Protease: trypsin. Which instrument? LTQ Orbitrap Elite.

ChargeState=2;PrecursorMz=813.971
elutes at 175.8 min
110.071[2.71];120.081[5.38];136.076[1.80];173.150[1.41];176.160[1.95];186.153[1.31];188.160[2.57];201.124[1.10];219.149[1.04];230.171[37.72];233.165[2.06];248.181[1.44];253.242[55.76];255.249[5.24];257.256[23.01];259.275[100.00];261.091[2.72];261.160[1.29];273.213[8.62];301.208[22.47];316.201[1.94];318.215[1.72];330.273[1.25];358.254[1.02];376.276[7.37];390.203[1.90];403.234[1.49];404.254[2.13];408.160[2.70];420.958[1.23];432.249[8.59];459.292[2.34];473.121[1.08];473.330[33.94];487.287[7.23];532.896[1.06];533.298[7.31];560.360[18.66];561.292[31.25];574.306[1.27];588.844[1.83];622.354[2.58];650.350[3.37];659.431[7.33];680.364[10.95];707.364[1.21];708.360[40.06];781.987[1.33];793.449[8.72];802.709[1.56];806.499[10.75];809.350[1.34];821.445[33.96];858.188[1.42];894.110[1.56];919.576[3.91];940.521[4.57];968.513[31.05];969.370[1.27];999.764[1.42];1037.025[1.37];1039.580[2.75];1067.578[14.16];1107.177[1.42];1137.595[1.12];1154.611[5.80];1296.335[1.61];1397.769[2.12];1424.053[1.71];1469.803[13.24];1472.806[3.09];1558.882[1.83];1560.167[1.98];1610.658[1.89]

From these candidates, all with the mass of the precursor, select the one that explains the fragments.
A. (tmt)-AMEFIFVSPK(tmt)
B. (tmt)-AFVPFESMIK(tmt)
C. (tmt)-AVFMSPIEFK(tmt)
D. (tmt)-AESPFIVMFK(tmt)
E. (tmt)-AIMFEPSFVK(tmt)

Chosen: A ((tmt)-AMEFIFVSPK(tmt)).

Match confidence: 99%
Peak labels: Imm-F (120.08) | cleaved tag (230.17) | internal FI-CO (233.17) | internal ME (261.09) | internal FI (261.16) | a(1)+ (273.21) | b(1)+ (301.21) | y(1)+ (376.28) | internal EFI (390.20) | a(2)+ (404.25) | internal MEF (408.16) | b(2)+ (432.25) | y(2)+ (473.33) | a(3)+ (533.30) | y(3)+ (560.36) | b(3)+ (561.29) | y(4)+ (659.43) | a(4)+ (680.36) | b(4)+ (708.36) | a(5)+ (793.45) | y(5)+ (806.50) | b(5)+ (821.45) | y(6)+ (919.58) | a(6)+ (940.52) | b(6)+ (968.51) | a(7)+ (1039.58) | b(7)+ (1067.58) | b(8)+ (1154.61)